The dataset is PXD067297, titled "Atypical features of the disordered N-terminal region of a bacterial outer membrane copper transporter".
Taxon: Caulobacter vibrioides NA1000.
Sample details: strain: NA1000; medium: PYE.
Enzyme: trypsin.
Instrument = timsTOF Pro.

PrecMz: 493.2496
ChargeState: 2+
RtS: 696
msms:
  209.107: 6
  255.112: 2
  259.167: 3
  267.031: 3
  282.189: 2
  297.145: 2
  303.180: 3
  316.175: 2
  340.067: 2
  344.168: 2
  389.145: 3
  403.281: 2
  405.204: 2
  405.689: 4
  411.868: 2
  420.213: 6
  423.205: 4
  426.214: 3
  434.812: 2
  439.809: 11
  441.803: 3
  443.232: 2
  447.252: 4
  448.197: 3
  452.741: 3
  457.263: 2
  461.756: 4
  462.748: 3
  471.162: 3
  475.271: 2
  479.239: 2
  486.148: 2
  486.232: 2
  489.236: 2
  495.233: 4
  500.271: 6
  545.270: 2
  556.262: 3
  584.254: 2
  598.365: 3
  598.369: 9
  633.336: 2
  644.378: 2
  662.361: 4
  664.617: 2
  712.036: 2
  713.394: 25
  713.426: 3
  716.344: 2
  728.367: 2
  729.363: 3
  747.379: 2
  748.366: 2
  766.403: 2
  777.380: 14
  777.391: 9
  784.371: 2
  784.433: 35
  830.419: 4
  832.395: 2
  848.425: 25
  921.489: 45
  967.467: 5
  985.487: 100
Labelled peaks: 662.361 y(5), 777.391 y(6) +D, 848.425 y(7) +A, 209.107 b(2) +HA, 471.162 b(4) +DM(+15.99), 584.254 b(5) +L, 598.365 y(5)-CH4SO, 713.394 y(6)-CH4SO, 784.433 y(7)-CH4SO, 830.419 y(7)-H2O, 633.336 b(6)-CH4SO, 747.379 b(7)-CH4SO, 985.487 p
Call: HADM(+15.99)LINR (90%)
PTMs: oxidation on M4
Monoisotopic mass: 984.4811 Da
Cleavages seen: 5 of 7
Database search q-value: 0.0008
Protein: Bacterioferritin (CCNA_03371, A0A0H3CC54)
Residues: 54-61
Protein's organism: Caulobacter vibrioides
Observed mass: 984.485 Da
Stretches of unproven order: I6-R8